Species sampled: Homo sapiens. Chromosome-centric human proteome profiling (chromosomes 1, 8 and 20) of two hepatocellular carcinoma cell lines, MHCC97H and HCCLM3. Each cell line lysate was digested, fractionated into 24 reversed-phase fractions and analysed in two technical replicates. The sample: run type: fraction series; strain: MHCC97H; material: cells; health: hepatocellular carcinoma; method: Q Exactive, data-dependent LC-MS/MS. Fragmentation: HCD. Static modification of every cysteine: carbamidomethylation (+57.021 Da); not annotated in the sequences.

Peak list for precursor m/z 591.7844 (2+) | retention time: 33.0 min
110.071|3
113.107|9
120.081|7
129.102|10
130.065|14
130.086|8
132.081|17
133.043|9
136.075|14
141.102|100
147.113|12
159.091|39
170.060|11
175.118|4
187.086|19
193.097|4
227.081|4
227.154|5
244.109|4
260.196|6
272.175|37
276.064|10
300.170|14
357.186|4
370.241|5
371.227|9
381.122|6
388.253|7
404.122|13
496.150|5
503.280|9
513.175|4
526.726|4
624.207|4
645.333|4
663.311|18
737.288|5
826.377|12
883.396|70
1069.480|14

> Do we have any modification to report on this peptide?
None to report.

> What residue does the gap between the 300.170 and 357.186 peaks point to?
Subtraction gives 57.016, which matches the residue mass of glycine (G) (57.021).

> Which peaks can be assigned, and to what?
147.11 y1 +K, 260.20 y2 +L, 388.25 y3 +Q, 503.28 y4 +D, 663.31 y5 +C, 826.38 y6 +Y, 883.40 y7 +G, 1069.48 y8 +W, 300.17 b2 +IW, 357.19 b3 +G, 129.10 y1-H2O, 130.09 y1-NH3, 370.24 y3-H2O, 371.23 y3-NH3, 526.73 y8-NH3 2+, 272.18 a2, 244.11 int. WG, 276.06 int. CD, 381.12 int. GYC, 404.12 int. CDQ, 496.15 int. GYCD, 133.04 imm(C(cam)), 136.08 imm(Y), 159.09 imm(W)

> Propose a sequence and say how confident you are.
IWGYCDQLK, 99%

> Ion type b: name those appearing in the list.
b2 and b3.

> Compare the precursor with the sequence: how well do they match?
Theory gives m/z 591.7842; the error is then +0.3 ppm.

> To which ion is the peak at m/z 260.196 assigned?
The identity of the m/z 260.196 peak is y2: the last 2 residues (LK), charge 1+.